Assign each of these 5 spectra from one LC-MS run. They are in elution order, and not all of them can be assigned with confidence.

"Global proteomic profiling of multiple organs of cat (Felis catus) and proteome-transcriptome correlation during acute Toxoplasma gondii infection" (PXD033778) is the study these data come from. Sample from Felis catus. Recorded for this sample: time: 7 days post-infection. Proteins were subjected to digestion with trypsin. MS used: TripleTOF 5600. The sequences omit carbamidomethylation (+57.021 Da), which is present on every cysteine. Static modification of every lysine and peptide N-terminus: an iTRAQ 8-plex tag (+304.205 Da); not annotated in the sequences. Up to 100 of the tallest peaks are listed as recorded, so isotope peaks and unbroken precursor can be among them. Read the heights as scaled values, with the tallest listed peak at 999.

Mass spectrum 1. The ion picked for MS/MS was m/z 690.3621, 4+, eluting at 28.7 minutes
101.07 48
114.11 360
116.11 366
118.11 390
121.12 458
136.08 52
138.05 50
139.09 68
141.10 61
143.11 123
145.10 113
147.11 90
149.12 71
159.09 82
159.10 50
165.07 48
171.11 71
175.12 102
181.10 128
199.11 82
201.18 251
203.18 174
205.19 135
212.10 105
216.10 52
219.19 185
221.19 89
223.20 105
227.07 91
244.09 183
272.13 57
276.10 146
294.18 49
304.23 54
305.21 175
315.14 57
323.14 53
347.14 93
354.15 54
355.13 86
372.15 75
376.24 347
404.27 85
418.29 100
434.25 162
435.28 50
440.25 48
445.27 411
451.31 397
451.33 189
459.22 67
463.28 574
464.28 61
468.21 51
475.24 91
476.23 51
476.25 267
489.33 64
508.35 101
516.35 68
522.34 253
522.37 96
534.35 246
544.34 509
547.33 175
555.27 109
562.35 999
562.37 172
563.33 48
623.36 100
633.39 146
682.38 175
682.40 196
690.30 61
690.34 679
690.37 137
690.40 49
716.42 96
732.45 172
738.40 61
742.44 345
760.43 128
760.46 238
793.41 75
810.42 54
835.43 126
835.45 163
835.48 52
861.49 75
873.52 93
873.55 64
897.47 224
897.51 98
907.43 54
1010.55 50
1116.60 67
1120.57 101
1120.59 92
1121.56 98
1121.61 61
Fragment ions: 451.31 = y1 +K, 522.34 = y2 +A, 682.38 = y3 +C, 897.47 = y5 +SQ, 1010.55 = y6 +L, 376.24 = b1 +A, 463.28 = b2 +S, 562.35 = b3 +V, 760.46 = b5 +PT, 873.55 = b6 +I, 1116.60 = b8 +QD, 793.41 = y4-NH3, 1120.59 = y7-H2O, 445.27 = b2-H2O, 544.34 = b3-H2O, 742.44 = b5-H2O, 435.28 = a2, 534.35 = a3, 732.45 = a5, 347.14 = int AM(+15.99)Q, 372.15 = int QDQ, 440.25 = int PTIQ, 555.27 = int PTIQD, 101.07 = imm(Q), 305.21 = tag ion, 114.11 = reporter ion, 116.11 = reporter ion, 118.11 = reporter ion, 121.12 = reporter ion, 464.28 = b2 isotope
Plausible peptides:
#1 ASVPTIQDQASAM(+15.99)QLSQCAK [99%]
Calculated monoisotopic mass: 2757.4251 Da | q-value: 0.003 | Order not fixed by the main ion series: P4-T5, Q7-D8, Q9-Q14, S16-Q17

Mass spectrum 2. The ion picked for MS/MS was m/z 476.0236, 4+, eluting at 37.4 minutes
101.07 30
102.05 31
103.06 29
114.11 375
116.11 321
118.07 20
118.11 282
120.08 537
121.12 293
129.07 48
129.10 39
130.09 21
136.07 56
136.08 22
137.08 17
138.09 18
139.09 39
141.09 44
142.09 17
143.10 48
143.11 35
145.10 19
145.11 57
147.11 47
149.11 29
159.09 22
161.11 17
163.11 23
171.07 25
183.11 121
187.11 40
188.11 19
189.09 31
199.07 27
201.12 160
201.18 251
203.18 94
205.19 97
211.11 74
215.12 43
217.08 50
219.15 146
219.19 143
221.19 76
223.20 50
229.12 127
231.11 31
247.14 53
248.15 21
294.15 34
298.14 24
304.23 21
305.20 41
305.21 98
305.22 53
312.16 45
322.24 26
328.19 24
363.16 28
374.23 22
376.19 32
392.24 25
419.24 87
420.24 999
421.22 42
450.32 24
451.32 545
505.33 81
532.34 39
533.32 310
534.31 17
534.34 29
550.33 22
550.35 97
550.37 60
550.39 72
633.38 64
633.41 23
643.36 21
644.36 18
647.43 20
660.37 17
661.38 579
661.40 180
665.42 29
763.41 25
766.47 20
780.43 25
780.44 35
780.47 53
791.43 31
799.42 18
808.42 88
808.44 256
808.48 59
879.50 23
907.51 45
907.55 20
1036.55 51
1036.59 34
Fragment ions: 451.32 = y1 +K, 550.39 = y2 +V, 665.42 = y3 +D, 766.47 = y4 +T, 420.24 = b1 +D, 533.32 = b2 +L, 661.38 = b3 +Q, 808.44 = b4 +F, 907.51 = b5 +V, 1036.55 = b6 +E, 643.36 = b3-H2O, 644.36 = b3-NH3, 791.43 = b4-NH3, 392.24 = a1, 505.33 = a2, 633.38 = a3, 189.09 = int TD-CO, 211.11 = int VE-H2O, 217.08 = int TD, 219.15 = int FV-CO, 229.12 = int VE, 247.14 = int FV, 101.07 = imm(Q), 102.05 = imm(E), 305.21 = tag ion, 114.11 = reporter ion, 116.11 = reporter ion, 118.11 = reporter ion, 121.12 = reporter ion, 248.15 = int FV isotope
Plausible peptides:
#1 DLQFVEVTDVK [99%]
Calculated monoisotopic mass: 1900.0767 Da | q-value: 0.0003 | Order not fixed by the main ion series: none

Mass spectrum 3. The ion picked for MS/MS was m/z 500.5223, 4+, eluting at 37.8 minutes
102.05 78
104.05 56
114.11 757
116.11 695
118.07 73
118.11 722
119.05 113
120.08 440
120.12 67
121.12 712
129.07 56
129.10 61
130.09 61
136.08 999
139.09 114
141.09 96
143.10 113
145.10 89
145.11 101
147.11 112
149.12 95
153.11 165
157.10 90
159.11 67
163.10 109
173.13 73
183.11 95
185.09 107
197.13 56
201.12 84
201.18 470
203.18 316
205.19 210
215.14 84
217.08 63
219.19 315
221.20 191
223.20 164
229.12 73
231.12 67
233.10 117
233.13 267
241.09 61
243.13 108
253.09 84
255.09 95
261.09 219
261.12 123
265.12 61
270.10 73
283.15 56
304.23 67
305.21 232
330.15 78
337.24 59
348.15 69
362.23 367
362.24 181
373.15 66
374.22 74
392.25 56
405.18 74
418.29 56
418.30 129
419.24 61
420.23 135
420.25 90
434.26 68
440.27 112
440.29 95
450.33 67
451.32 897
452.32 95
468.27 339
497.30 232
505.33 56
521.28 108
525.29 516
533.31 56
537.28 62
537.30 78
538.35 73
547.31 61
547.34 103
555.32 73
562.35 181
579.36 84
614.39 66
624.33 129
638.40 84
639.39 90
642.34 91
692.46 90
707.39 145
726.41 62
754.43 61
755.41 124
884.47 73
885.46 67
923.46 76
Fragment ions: 451.32 = y1 +K, 692.46 = y3 +LQ, 468.27 = b1 +Y, 555.32 = b2 +S, 642.34 = b3 +S, 755.41 = b4 +L, 884.47 = b5 +E, 562.35 = y2-NH3, 537.30 = b2-H2O, 624.33 = b3-H2O, 440.29 = a1, 102.05 = imm(E), 104.05 = imm(M), 136.08 = imm(Y), 305.21 = tag ion, 114.11 = reporter ion, 116.11 = reporter ion, 118.11 = reporter ion, 120.12 = reporter ion, 121.12 = reporter ion, 452.32 = y1 isotope
Plausible peptides:
#1 YSSLEMEYLQK [75%]

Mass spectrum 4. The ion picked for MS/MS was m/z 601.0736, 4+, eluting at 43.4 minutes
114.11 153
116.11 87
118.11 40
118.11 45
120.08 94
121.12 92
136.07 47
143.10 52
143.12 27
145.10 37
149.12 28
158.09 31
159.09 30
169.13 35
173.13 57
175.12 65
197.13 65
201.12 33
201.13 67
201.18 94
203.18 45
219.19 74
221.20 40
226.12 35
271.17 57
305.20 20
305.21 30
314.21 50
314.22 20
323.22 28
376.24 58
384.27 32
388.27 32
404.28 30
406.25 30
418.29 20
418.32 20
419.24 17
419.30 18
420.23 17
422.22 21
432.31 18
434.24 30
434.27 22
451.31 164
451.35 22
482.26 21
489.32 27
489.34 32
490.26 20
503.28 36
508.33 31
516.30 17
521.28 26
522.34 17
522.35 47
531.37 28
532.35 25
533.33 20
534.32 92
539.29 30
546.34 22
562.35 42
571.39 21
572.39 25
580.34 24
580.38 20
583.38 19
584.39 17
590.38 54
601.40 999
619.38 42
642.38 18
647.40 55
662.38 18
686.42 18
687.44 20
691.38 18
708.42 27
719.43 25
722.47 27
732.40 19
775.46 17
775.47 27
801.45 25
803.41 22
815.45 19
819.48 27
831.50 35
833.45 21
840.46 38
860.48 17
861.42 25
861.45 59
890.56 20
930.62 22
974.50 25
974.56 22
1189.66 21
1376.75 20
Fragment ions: -
Plausible peptides: unassigned

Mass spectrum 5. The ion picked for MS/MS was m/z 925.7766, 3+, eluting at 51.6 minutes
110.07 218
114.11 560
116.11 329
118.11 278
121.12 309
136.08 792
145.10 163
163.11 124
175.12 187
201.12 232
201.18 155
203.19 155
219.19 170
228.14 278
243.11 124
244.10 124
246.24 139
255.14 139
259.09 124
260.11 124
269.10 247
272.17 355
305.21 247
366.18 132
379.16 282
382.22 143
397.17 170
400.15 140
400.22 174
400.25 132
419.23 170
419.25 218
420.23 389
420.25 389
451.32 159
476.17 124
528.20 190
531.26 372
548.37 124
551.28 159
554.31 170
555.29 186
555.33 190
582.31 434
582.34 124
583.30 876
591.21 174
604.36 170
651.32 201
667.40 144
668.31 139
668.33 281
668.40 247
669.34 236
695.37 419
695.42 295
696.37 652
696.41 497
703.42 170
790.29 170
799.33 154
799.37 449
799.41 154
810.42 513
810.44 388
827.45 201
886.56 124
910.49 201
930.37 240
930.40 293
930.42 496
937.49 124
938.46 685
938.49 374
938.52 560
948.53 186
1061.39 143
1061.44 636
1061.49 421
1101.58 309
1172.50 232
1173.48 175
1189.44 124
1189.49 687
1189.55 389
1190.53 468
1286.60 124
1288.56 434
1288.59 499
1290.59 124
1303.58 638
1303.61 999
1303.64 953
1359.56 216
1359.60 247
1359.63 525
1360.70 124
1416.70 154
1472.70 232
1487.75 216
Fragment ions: 175.12 = y1 +R, 272.17 = y2 +P, 531.26 = y4 +MQ, 668.33 = y5 +H, 799.37 = y6 +M, 930.42 = y7 +M, 1061.44 = y8 +M, 1189.49 = y9 +Q, 1288.59 = y10 +V, 1359.60 = y11 +A, 1472.70 = y12 +I, 419.25 = b1 +N, 582.31 = b2 +Y, 937.49 = b5 +INQ, 255.14 = y2-NH3, 382.22 = y3-H2O, 1172.50 = y9-NH3, 554.31 = a2, 667.40 = a3, 379.16 = int QYS, 400.15 = int MMH, 110.07 = imm(H), 136.08 = imm(Y), 305.21 = tag ion, 114.11 = reporter ion, 116.11 = reporter ion, 118.11 = reporter ion, 121.12 = reporter ion, 668.40 = a3 isotope, 669.34 = y5 isotope, 938.49 = b5 isotope
Plausible peptides:
#1 NYINQYSDIAVQMMMHMQPR at M+1 [90%]
Calculated monoisotopic mass: 2773.3115 Da | Order not fixed by the main ion series: I3-Q5, Y6-D8, M17-Q18